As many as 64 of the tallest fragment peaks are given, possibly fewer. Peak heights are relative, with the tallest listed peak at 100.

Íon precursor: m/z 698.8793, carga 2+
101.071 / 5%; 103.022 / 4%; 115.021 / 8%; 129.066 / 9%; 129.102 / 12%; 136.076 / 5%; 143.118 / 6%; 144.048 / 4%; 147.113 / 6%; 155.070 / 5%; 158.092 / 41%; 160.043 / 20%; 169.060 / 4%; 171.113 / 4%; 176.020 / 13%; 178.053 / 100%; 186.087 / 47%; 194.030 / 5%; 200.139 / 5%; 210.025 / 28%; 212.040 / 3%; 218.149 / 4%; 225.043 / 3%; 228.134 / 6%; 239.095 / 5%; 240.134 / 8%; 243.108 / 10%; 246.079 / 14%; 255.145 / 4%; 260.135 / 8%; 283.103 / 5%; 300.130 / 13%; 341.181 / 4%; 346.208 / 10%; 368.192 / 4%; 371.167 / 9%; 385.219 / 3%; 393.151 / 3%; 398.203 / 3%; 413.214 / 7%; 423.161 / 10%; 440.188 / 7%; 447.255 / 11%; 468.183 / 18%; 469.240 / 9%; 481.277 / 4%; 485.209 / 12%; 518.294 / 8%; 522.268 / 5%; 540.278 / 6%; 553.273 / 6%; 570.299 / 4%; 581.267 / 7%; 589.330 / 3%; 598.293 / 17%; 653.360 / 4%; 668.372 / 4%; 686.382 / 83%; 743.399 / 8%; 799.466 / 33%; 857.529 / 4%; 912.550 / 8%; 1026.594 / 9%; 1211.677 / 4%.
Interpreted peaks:
  147.113 y_1
  218.149 y_2
  346.208 y_4
  447.255 y_5
  518.294 y_6
  589.330 y_7
  686.382 y_8
  799.466 y_9
  912.550 y_10
  1026.594 y_11
  1211.677 y_13
  186.087 b_2
  243.108 b_3
  371.167 b_4
  485.209 b_5
  598.293 b_6
  129.102 y_1-H2O
  200.139 y_2-H2O
  668.372 y_8-H2O
  468.183 b_5-NH3
  581.267 b_6-NH3
  158.092 a_2
  570.299 a_6
  129.066 int(AG)
  228.134 int(NI)
  240.134 int(PAA)
  300.130 int(GQN)
  341.181 int(PAAT)
  398.203 int(PAATG)
  413.214 int(GQNI)
  469.240 int(PAATGA)
  101.071 immonium Q
Ranked matches:
#1 (cam)-GAGQNIIPAATGAAK	favoured

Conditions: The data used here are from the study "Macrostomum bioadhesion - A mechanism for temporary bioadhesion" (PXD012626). The sample was obtained from Macrostomum lignano. Experimental condition: strain: DV1; material: adhesive footprints. Digestion: trypsin. MS2 spectra: HCD, acquired on Q Exactive.